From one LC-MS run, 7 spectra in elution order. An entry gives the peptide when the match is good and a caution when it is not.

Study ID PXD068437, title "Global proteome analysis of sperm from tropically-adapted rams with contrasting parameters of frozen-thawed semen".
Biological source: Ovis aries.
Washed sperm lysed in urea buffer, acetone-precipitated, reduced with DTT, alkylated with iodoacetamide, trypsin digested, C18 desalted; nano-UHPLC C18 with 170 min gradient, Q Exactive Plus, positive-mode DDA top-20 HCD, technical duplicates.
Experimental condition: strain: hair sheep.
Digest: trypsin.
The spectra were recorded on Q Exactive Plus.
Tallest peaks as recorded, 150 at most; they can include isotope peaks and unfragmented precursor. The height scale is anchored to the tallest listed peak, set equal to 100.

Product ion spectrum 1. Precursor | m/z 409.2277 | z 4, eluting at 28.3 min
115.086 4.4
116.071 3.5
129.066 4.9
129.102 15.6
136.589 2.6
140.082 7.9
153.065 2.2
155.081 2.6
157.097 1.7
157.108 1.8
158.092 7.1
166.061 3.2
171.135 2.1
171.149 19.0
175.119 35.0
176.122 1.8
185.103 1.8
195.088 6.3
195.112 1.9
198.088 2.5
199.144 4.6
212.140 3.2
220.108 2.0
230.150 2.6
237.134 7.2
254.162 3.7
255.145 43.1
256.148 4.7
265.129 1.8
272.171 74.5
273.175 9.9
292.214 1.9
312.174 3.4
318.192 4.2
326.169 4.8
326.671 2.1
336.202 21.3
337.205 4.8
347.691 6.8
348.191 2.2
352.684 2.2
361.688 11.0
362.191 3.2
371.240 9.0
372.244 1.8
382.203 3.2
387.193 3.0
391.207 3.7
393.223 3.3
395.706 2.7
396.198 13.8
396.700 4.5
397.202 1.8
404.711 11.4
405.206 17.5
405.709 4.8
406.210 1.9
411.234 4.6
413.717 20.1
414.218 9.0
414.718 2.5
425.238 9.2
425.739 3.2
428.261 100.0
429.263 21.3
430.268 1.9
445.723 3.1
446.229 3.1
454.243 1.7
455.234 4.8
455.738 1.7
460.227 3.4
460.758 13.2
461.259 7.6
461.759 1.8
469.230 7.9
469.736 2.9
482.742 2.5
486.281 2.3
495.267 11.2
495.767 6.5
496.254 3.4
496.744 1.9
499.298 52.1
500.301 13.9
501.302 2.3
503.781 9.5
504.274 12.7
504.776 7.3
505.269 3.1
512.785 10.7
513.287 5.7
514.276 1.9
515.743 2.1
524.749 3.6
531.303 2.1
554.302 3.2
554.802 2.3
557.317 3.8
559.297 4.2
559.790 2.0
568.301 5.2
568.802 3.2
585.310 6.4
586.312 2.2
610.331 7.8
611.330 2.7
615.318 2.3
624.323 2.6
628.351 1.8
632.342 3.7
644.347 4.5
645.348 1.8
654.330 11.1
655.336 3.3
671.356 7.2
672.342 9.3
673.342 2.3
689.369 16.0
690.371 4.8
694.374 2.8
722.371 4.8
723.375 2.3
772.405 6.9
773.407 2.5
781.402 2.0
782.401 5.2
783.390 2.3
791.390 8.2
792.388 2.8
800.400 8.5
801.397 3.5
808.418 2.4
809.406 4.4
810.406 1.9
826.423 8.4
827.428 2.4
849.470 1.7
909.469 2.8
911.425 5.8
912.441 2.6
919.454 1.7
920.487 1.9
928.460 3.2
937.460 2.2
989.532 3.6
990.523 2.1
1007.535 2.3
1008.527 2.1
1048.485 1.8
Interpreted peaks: none made
Best hit: unidentified
Measured neutral mass: 1632.882 Da

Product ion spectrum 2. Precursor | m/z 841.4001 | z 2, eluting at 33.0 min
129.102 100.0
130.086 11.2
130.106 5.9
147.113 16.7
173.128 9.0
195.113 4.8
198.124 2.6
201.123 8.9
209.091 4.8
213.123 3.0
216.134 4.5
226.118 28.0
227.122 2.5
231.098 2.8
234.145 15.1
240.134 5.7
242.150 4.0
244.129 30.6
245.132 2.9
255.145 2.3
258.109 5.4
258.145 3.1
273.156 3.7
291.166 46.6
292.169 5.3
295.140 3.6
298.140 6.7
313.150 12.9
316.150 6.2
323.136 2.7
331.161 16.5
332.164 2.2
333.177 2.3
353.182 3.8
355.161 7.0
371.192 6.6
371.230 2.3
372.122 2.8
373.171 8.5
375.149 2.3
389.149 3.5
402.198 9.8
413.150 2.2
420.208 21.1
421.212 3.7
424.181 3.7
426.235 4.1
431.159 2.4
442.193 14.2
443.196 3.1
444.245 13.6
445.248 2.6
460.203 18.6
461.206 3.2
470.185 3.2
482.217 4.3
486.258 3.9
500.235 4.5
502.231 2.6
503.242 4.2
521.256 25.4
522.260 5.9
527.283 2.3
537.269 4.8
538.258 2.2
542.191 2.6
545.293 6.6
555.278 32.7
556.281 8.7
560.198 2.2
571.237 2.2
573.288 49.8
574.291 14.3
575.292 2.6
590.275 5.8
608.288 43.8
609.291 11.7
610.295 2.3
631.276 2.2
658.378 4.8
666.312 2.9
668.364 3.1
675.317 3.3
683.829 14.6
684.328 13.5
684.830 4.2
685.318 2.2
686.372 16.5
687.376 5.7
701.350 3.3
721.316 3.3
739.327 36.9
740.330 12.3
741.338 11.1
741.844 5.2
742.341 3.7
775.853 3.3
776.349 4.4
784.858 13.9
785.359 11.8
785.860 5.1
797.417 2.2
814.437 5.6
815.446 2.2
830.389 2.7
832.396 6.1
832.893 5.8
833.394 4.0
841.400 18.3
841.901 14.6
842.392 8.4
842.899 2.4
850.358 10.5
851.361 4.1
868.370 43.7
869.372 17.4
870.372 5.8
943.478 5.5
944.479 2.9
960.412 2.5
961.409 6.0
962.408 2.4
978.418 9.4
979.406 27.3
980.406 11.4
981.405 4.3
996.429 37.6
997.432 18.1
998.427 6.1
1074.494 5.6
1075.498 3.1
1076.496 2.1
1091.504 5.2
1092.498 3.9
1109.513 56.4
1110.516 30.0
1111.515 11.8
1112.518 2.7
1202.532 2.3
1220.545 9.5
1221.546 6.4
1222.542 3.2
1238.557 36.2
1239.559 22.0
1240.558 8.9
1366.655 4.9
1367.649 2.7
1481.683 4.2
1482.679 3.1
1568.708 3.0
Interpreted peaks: 129.102 y1-H2O, 291.166 y3, 608.288 y6, 521.256 y5, 420.208 y4, 841.400 prec++, 147.113 y1, 234.145 y2, 841.901 prec++ iso1, 784.858 y14++, 785.359 y14++ iso1, 609.291 y6 iso1, 130.086 y1-NH3, 402.198 y4-H2O, 173.128 a2, 201.123 b2, 371.192 int ELQ, 832.396 prec-H2O++, 130.106 y1-H2O iso1, 522.260 y5 iso1, 590.275 y6-H2O, 832.893 prec-H2O++ iso1, 240.134 b3-H2O, 292.169 y3 iso1, 785.860 y14++ iso2, 216.134 y2-H2O, 500.235 int ELQE, 776.349 y14-NH3++, 503.242 y5-H2O, 1481.683 y13, 833.394 prec-H2O++ iso2, 353.182 int ELQ-H2O, 421.212 y4 iso1, 273.156 y3-H2O, 775.853 y14-H2O++, 258.145 b3, 1482.679 y13 iso1, 1568.708 y14, 375.149 int STEG, 610.295 y6 iso2
Best hit: ISGK[Acetyl]ELQEM[Oxidation]STEGSK
Confidence: 65%
Measured neutral mass: 1680.786 Da

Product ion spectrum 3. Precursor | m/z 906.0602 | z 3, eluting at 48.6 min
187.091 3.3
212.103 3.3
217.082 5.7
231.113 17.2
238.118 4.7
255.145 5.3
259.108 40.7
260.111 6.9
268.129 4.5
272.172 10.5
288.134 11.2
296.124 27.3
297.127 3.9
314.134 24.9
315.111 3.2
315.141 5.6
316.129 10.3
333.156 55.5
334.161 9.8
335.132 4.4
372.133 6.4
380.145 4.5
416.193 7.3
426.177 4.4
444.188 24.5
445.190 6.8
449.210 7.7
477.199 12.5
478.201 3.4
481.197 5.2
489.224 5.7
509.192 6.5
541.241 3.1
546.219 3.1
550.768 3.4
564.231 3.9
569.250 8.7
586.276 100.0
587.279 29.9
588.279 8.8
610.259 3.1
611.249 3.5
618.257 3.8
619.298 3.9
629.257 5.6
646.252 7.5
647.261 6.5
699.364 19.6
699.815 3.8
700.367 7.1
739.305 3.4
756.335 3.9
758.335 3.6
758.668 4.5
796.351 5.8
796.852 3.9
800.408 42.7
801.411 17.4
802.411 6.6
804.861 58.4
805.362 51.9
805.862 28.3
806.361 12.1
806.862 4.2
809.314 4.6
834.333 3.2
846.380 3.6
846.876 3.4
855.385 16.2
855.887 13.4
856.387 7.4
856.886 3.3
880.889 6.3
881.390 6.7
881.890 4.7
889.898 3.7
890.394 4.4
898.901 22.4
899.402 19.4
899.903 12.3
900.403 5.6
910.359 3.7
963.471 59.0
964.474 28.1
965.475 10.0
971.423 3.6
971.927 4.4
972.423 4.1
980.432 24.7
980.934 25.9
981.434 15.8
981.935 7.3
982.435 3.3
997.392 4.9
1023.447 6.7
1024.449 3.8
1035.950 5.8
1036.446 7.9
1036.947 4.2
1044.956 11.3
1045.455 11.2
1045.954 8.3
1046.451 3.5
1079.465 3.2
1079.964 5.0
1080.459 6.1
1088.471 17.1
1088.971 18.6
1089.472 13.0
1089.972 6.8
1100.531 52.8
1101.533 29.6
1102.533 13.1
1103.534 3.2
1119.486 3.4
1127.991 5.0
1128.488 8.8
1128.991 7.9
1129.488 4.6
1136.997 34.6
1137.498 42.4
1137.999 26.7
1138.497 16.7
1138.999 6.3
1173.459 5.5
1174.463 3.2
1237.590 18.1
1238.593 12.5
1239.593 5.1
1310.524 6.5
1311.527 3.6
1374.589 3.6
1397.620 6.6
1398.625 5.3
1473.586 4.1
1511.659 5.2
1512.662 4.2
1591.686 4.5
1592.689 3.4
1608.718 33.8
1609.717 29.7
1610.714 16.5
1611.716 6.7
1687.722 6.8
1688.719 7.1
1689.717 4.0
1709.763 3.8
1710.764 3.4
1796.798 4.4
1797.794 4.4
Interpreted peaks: none made
Best hit: unidentified
Measured neutral mass: 2715.159 Da

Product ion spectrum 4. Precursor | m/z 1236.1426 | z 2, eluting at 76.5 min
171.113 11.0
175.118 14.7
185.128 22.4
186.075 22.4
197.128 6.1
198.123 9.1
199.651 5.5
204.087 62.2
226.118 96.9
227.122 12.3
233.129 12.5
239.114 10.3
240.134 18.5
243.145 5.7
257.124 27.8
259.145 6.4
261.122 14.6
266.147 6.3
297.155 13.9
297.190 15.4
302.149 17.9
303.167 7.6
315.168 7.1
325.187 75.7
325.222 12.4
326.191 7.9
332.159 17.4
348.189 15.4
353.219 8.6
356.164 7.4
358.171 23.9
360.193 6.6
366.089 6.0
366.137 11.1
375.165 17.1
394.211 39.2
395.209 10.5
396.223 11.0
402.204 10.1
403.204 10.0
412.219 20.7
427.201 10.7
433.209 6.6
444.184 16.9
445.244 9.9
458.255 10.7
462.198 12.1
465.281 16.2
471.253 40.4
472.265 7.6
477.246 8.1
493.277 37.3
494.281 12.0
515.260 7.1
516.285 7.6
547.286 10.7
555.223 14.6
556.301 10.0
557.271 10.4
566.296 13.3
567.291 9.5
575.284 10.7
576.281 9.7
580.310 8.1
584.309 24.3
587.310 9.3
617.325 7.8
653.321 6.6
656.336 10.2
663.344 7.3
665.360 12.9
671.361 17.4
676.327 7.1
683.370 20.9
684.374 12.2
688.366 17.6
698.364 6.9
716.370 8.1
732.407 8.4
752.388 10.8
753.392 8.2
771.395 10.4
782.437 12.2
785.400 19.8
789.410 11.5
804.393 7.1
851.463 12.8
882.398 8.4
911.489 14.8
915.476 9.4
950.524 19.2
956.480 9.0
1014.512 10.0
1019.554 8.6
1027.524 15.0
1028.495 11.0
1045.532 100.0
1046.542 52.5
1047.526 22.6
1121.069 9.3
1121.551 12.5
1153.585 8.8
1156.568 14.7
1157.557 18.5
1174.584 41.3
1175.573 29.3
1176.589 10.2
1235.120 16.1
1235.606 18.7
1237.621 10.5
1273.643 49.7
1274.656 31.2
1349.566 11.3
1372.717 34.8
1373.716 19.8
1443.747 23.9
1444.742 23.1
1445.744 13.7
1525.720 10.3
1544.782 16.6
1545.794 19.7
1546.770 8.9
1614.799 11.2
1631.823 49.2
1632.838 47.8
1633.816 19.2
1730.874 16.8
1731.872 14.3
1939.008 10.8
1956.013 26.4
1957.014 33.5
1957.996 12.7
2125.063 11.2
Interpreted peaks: none made
Best hit: no reliable match
Measured neutral mass: 2470.271 Da

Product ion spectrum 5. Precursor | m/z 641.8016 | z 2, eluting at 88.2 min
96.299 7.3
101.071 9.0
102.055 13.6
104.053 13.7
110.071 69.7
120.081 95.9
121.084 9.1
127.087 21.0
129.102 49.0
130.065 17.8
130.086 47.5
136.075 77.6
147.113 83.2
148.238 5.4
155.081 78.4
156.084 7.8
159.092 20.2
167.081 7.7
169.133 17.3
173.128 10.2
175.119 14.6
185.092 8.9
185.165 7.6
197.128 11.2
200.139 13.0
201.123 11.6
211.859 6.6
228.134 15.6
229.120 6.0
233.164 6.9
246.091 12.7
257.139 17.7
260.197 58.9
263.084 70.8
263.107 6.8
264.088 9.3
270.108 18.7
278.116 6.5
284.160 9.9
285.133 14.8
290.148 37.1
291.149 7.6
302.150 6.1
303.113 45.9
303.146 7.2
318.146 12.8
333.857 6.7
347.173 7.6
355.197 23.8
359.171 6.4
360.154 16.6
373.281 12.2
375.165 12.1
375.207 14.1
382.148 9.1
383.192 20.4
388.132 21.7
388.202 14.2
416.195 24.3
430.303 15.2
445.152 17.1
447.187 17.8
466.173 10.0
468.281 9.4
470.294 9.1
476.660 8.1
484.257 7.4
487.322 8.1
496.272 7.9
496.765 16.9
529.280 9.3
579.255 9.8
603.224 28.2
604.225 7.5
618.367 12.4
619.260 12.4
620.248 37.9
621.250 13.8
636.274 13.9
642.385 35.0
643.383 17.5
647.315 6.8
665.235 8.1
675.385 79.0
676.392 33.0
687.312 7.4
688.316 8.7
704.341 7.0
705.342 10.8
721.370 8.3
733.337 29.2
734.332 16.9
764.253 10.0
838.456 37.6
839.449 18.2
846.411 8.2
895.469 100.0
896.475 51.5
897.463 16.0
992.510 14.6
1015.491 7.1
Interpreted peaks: none made
Best hit: no confident match
Measured neutral mass: 1281.589 Da

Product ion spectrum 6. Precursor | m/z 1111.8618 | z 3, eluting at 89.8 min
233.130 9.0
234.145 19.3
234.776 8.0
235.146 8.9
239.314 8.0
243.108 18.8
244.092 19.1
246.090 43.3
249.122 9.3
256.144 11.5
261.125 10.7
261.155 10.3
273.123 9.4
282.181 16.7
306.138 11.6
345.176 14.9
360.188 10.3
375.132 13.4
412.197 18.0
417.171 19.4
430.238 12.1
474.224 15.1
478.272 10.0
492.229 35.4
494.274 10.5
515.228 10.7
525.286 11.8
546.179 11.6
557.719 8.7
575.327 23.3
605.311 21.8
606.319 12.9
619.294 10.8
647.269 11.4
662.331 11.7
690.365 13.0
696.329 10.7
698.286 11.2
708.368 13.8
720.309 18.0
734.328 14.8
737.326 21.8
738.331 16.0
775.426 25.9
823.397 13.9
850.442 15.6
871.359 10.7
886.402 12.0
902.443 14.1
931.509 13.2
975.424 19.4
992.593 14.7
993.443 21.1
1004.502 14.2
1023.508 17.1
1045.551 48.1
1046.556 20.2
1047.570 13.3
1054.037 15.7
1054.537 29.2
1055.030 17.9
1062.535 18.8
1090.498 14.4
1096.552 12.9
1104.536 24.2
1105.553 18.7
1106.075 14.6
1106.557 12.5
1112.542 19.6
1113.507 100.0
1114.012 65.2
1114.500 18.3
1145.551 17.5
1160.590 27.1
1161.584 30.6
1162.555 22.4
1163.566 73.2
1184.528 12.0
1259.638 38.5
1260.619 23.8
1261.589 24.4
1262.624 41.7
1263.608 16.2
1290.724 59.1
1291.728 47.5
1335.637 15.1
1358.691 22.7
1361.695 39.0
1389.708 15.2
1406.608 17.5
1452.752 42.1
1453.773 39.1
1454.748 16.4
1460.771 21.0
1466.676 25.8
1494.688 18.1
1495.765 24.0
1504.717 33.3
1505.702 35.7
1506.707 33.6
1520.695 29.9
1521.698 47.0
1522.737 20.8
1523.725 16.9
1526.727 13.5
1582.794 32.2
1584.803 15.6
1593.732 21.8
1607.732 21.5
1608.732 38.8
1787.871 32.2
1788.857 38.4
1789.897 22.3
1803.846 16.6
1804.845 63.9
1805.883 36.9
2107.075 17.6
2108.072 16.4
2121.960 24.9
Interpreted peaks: none made
Best hit: no peptide assigned
Measured neutral mass: 3332.564 Da

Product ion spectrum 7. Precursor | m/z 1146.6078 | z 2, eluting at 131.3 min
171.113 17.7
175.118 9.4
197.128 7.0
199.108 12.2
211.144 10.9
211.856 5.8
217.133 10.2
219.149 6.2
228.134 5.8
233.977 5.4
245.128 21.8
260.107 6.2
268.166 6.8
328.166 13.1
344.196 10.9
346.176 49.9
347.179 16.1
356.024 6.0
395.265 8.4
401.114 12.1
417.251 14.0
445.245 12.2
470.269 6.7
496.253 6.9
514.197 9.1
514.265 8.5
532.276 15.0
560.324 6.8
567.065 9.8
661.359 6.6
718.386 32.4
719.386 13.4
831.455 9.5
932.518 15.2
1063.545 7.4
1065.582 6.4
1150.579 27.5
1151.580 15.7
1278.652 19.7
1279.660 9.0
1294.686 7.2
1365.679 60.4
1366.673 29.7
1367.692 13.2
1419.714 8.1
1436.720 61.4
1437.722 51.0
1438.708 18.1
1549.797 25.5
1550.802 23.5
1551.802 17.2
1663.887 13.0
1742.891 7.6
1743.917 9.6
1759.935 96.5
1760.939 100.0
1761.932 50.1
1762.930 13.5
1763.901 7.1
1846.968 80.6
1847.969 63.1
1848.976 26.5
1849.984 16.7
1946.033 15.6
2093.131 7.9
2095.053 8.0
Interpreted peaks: none made
Best hit: unidentified
Measured neutral mass: 2291.201 Da
Some peaks fit a peptide that may have been co-isolated: TPFVSPLLASQSMTIGTQIGSR, 2+, precursor 1146.11. Ions: 175.118 y1, 199.108 b2, 346.176 b3, 445.245 b4, 532.276 b5, 661.359 y6, 718.386 y7, 932.518 y9, 1278.652 y12, 1365.679 y13, 1436.720 y14, 1549.797 y15, 1759.935 y17, 1846.968 y18, 1946.033 y19